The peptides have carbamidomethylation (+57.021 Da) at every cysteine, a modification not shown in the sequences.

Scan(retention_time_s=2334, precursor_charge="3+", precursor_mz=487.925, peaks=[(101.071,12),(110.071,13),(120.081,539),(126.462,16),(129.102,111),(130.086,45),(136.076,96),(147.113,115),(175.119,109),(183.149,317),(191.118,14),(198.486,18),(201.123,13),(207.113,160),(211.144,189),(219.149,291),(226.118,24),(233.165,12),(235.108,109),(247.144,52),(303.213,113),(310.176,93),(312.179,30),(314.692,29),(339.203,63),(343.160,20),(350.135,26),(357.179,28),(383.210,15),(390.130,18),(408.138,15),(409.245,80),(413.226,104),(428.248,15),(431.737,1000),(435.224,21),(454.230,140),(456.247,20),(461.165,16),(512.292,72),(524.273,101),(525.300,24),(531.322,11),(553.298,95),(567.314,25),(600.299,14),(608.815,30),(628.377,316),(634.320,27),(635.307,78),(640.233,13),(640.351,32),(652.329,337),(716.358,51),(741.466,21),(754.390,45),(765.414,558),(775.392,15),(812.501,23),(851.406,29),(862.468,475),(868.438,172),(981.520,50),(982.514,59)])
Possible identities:
1. FVSFINNQVTHR (99%)
Mods: none
Monoisotopic mass: 1460.7524 Da
Source protein: TBP-associated factor 6 (SMACR_05148, A0A8S8ZQZ1)
Protein positions: 233-244
Measured neutral mass: 1460.753 Da
Cleavage: one end was not made by the enzyme
Peak assignments:
175.119 → y1 +R
312.179 → y2 +H
413.226 → y3 +T
207.113 → y3²⁺
512.292 → y4 +V
640.351 → y5 +Q
754.390 → y6 +N
868.438 → y7 +N
981.520 → y8 +I
247.144 → b2 +FV
851.406 → y7-NH3
219.149 → a2
101.071 → immonium Q
110.071 → immonium H
120.081 → immonium F

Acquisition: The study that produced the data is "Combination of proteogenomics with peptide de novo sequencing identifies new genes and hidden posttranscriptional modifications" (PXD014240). Organism: Sordaria macrospora. Experimental condition: strain: R19027 (wild type); genotype: wild type; genome: PRJNA391581; material: mycelium; time: 7 days; medium: BMM liquid medium; method: trypsin digestion, pH 8. For digestion, trypsin was used.